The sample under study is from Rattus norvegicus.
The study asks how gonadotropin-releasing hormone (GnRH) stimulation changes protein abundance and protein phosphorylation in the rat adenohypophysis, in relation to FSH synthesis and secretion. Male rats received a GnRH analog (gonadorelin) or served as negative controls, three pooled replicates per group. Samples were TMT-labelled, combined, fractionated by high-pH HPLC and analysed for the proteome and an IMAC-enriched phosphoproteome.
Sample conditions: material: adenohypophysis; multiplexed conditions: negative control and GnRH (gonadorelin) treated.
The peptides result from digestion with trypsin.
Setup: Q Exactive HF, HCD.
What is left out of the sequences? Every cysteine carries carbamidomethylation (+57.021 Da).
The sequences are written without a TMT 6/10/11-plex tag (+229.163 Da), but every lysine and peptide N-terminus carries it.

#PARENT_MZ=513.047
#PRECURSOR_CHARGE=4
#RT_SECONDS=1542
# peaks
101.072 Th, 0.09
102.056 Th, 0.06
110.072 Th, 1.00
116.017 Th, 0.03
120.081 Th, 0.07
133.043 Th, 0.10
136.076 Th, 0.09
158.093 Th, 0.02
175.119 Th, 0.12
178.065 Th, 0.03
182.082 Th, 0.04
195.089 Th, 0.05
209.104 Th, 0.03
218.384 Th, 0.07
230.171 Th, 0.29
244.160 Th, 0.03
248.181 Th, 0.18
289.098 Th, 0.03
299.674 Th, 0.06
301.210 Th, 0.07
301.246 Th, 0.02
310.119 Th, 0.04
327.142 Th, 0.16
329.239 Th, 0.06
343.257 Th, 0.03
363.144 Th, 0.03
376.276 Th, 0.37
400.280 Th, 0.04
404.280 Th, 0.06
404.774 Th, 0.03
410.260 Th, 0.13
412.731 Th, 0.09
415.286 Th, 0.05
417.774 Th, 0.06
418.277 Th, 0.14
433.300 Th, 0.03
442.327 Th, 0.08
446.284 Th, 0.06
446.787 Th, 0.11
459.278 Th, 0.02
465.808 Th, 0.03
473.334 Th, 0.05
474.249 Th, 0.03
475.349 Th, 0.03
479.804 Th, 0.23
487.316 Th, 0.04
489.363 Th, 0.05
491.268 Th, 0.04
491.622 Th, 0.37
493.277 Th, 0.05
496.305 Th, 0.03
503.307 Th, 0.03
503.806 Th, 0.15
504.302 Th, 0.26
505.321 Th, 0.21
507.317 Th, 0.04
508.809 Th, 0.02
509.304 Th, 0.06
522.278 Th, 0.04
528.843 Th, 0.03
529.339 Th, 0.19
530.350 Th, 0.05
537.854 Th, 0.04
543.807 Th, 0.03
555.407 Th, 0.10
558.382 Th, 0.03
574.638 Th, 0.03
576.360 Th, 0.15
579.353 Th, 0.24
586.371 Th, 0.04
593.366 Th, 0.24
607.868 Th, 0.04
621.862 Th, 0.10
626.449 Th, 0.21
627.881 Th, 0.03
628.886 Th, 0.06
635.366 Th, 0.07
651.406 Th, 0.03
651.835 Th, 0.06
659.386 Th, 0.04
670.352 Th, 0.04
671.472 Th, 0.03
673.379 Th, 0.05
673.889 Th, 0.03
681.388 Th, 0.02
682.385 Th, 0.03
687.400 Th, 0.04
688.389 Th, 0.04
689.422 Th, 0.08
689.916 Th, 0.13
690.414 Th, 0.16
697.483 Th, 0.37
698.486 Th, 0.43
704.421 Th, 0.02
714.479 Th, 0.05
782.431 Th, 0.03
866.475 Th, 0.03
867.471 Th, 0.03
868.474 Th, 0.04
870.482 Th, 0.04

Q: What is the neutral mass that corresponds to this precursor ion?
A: With 1.00728 as the proton mass, (m/z − 1.00728) × 4 = 2048.159 Da.

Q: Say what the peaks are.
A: 101.072 (Imm-Q); 102.056 (Imm-E); 133.043 (Imm-C(cam)); 230.171 (tag ion); 244.160 (y2-H2O++); 376.276 (y1); 415.286 (b3++); 479.804 (b4++); 487.316 (y2-H2O); 505.321 (y2); 529.339 (b5++); 576.360 (y3); 593.366 (b6++); 673.379 (b7++); 687.400 (y4-NH3); 704.421 (y4)

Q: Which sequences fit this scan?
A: EKLEVQCQAEK
Assignment confidence: almost certain
Other possibilities: none found

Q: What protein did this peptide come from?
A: A-kinase anchoring protein 9 (Akap9, A0A0G2K548), residues 1969 to 1979.